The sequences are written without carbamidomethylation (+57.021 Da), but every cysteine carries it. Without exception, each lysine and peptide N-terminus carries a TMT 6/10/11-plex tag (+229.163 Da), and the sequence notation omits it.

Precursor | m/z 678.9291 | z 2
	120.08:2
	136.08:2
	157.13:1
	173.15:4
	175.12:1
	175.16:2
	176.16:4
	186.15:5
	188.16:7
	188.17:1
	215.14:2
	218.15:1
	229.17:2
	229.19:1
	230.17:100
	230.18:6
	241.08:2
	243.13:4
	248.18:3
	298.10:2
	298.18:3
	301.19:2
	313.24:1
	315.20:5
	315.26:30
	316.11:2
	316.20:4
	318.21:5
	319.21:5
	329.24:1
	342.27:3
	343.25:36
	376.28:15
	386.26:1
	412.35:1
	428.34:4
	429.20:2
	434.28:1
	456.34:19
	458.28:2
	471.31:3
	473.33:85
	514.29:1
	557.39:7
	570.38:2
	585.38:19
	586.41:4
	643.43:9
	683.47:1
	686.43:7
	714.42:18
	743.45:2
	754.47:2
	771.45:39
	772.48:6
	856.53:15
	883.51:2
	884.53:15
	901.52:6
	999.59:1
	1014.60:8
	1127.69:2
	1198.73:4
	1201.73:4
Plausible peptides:
#1 ILEEGLPK (99%)
Monoisotopic mass: 1355.8430 Da; Precursor error: +0.5 ppm; Backbone bonds with an ion: 7 of 7; Source protein: Progestin and adipoQ receptor family member VIII (Paqr8, A0A8I5XVB9); Residues: 25-32; Organism: Rattus norvegicus; Precursor neutral mass: 1355.844 Da
Marked peaks: 215.14: internal LE-CO | 230.17: tag ion | 243.13: internal LE | 298.10: internal EEG-H2O | 315.26: a1 | 316.11: internal EEG | 343.25: b1 | 376.28: y1 | 428.34: a2 | 429.20: internal LEEG | 456.34: b2 | 473.33: y2 | 557.39: a3 | 585.38: b3 | 586.41: y3 | 643.43: y4 | 686.43: a4 | 714.42: b4 | 743.45: a5 | 754.47: y5-H2O | 771.45: b5 | 772.48: y5 | 856.53: a6 | 883.51: y6-H2O | 884.53: b6 | 901.52: y6 | 1014.60: y7

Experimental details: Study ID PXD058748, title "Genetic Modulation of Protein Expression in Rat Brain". Sample from Rattus norvegicus. Sample details: material: whole brain. Proteolysis was carried out with trypsin. How were the spectra acquired? On Orbitrap Fusion, using HCD.